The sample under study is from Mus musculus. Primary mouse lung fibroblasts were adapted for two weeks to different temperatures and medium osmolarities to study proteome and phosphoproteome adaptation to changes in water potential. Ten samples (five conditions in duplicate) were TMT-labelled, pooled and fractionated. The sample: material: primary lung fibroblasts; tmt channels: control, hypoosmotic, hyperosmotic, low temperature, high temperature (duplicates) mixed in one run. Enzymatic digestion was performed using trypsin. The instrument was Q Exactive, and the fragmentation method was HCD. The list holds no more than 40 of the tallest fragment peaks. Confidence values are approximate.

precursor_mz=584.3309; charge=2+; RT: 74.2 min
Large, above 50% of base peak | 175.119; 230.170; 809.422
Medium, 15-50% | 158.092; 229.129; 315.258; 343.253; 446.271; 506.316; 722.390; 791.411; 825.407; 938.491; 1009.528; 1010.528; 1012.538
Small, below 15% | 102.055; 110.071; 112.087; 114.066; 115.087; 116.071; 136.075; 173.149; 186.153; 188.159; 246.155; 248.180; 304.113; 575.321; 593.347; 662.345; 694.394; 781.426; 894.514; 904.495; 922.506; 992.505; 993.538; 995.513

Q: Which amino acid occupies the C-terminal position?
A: It is arginine (R).

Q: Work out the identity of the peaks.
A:
mz,ion
175.119,y1
246.155,y2
446.271,y4
662.345,y6
825.407,y7
343.253,b1
506.316,b2
593.347,b3
722.390,b4
809.422,b5
922.506,b6
993.538,b7
158.092,y1-17
229.129,y2-17
791.411,b5-18
904.495,b6-18
315.258,a1
694.394,a4
781.426,a5
894.514,a6
304.113,internal-SES
102.055,immonium E
112.087,immonium R-17
136.075,immonium Y
230.170,tag ion

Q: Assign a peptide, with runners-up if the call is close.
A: (+229.16)-LYSESLAR
Confidence: confident, 99%

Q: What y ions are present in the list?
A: y1, y2, y4, y6 and y7.